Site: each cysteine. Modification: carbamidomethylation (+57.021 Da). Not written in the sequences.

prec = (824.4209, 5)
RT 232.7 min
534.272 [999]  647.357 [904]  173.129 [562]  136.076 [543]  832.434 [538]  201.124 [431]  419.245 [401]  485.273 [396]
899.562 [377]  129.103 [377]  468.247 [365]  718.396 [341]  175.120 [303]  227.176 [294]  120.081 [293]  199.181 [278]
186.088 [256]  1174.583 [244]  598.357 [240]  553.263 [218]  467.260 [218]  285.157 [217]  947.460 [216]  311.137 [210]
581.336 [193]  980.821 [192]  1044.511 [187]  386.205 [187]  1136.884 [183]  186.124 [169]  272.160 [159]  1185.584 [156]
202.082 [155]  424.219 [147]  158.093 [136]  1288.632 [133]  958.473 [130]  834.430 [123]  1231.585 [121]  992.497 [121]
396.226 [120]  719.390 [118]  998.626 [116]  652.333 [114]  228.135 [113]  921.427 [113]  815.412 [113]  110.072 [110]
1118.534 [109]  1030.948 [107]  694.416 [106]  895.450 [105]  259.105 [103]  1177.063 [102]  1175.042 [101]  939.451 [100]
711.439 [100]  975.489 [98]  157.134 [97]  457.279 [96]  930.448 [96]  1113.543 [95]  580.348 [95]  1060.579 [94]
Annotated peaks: y1 at 175.120 | y3 at 419.245 | y4 at 534.272 | y5 at 647.357 | y6 at 718.396 | y7 at 832.434 | y8 at 947.460 | y10 at 1174.583 | y21^2+ at 1185.584 | b2 at 201.124 | b3 at 272.160 | b4 at 386.205 | b5 at 485.273 | b6 at 598.357 | b7 at 711.439 | y1-NH3 at 158.093 | y7-NH3 at 815.412 | y8-NH3 at 930.448 | y21-NH3^2+ at 1177.063 | b5-H2O at 467.260 | b5-NH3 at 468.247 | b6-H2O at 580.348 | b6-NH3 at 581.336 | b7-NH3 at 694.416 | a2 at 173.129 | a5 at 457.279 | int(AN) at 186.088 | int(GK) at 186.124 | int(IL-CO) at 199.181 | int(IL) at 227.176 | int(IN) at 228.135 | int(ANV) at 285.157 | imm. H at 110.072 | imm. Y at 136.076
Leading candidate: SLANVILGGYGTTSTAGGKPMEISGTHTEINLDNAIDMIR - 0.90
Modified residues: none | Chemical formula: C175H289N49O61S2 | Calculated monoisotopic mass: 4117.0460 Da | Protein match: NAD(P) transhydrogenase, mitochondrial (NNT, Q13423) | Location: 883-922 | Species: Homo sapiens | Residues the ladder does not order: S1-L2, G8-K19, P20-I30, N31-L32, M38-I39

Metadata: Sampled organism(s): Homo sapiens. Experimental condition: material: cell line; strain: OVCA433. Peptides were generated by digestion with trypsin. Note that fragmentation was by HCD.